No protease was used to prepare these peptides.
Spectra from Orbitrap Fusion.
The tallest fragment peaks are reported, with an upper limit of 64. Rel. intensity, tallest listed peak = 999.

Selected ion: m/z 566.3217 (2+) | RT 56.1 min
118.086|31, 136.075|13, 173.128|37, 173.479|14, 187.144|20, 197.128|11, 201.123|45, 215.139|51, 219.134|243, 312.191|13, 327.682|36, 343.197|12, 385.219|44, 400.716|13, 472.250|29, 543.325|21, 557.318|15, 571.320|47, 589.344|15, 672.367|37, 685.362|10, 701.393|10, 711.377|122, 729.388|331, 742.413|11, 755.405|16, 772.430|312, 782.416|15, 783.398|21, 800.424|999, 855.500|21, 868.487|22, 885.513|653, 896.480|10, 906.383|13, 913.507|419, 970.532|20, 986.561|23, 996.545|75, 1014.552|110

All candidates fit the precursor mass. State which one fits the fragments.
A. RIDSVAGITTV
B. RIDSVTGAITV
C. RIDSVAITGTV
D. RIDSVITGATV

B: RIDSVTGAITV.

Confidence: 99%
Annotated peaks: 118.09: y_1, 219.13: y_2, 385.22: b_3, 472.25: b_4, 571.32: b_5, 672.37: b_6, 729.39: b_7, 800.42: b_8, 400.72: b_8^2, 913.51: b_9, 1014.55: b_10, 201.12: y_2-H2O, 327.68: b_6-H2O^2, 711.38: b_7-H2O, 782.42: b_8-H2O, 783.40: b_8-NH3, 896.48: b_9-NH3, 996.55: b_10-H2O, 543.33: a_5, 701.39: a_7, 772.43: a_8, 885.51: a_9, 986.56: a_10, 557.32: prec-H2O^2, 187.14: internal-IT-CO, 197.13: internal-IT-H2O, 215.14: internal-IT, 343.20: internal-TGAI